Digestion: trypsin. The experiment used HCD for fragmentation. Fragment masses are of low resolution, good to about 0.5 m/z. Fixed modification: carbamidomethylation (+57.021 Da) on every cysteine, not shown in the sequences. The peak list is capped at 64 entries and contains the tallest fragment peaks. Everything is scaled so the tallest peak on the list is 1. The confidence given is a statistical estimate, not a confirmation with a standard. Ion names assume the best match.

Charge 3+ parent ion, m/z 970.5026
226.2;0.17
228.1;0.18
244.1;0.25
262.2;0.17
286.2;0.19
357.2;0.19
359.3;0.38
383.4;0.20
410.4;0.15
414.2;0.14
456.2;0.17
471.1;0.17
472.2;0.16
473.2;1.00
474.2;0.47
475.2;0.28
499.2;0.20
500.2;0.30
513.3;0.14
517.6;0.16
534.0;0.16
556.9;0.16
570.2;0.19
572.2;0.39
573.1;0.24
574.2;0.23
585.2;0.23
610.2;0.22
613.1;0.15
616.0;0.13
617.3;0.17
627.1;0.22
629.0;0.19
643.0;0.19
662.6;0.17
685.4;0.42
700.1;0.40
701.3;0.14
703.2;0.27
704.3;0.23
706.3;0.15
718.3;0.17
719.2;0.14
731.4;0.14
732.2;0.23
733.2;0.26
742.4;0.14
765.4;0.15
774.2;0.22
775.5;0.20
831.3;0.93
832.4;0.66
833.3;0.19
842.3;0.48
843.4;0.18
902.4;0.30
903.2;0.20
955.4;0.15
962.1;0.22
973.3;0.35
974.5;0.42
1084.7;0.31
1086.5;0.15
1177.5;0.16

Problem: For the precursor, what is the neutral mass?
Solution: The calculation (m/z − 1.00728) × 3 returns 2908.486 Da.

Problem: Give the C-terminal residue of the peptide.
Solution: Arginine, i.e. R.

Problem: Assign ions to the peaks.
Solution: y4 = 473.2, y5 = 572.2, y6 = 703.2, y7 = 774.2, y9 = 902.4, y10 = 973.3, y11 = 1086.5, y12++ = 617.3, b3 = 286.2, b4 = 357.2, b6 = 585.2, b7 = 732.2, b16++ = 765.4, y2-H2O = 244.1, y10-H2O = 955.4, b14-H2O++ = 685.4, y8 or b8 = 831.3, y9 iso1 = 903.2

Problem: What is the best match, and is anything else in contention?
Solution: LTAADIFVPGDISSAAFFLAAGAMVPNSR
Chance of being right: 0.99
Could also be: none close

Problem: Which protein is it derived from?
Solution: 3-phosphoshikimate 1-carboxyvinyltransferase (aroA, P20691), residues 220 to 248.

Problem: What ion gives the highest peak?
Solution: m/z 473.2: y4, the last 4 residues (PNSR), charge 1+.